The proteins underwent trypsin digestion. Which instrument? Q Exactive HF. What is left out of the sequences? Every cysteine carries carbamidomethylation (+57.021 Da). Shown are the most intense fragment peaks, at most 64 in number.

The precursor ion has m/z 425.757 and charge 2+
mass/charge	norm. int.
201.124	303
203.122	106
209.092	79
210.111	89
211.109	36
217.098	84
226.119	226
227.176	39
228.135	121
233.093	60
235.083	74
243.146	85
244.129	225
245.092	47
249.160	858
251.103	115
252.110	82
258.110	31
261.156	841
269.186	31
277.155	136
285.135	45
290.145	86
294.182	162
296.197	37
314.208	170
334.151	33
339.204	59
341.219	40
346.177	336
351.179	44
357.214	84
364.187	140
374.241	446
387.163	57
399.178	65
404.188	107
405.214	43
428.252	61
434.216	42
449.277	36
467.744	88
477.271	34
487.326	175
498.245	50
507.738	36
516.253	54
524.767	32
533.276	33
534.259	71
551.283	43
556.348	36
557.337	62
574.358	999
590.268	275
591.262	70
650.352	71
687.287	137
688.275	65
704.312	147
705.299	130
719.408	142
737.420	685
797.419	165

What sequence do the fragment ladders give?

Precursor neutral mass is 849.499 Da (m/z 425.757, charge state 2+).

The y series goes from the C-terminus, and its starting value is water plus a proton (19.018):
y2 261.156: +242.138 = tentatively E + L/I, or K + N, order unknown
y3 374.241: +113.085 = L/I
y4 487.326: +113.085 = L/I
y5 574.358: +87.032 = S
y6 737.420: +163.062 = Y
From the last y ion to the whole peptide (MH+): 113.09 = L/I

b ions: N-terminus first, starting mass one proton (1.007):
b2 277.155: +276.148 = tentatively L/I + Y, order unknown
b3 364.187: +87.032 = S
b4 477.271: +113.084 = L/I
Step from the final b ion to the whole peptide (MH+ - H2O): 355.23 = an unresolved gap

Putting the steps together: LYSLL[gap 242.138]. This is not a full sequence. I and L are not distinguished.

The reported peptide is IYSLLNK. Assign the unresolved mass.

- NK: calculated 242.138, observed 242.138
The whole peptide comes to 849.496 Da, against 849.499 measured.

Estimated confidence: 0.99
Assignments: y2 at 261.156, y3 at 374.241, y4 at 487.326, y5 at 574.358, y6 at 737.420, b2 at 277.155, b3 at 364.187, b4 at 477.271, y2-18 at 243.146, y2-17 at 244.129, y3-17 at 357.214, y5-18 at 556.348, y6-18 at 719.408, b3-18 at 346.177, a2 at 249.160, a4 at 449.277, int(SL) at 201.124, int(LL) at 227.176, int(LN) at 228.135, int(YS-18) at 233.093, int(YS) at 251.103, int(SLL-18) at 296.197, int(SLL) at 314.208, int(LLN) at 341.219, int(SLLN) at 428.252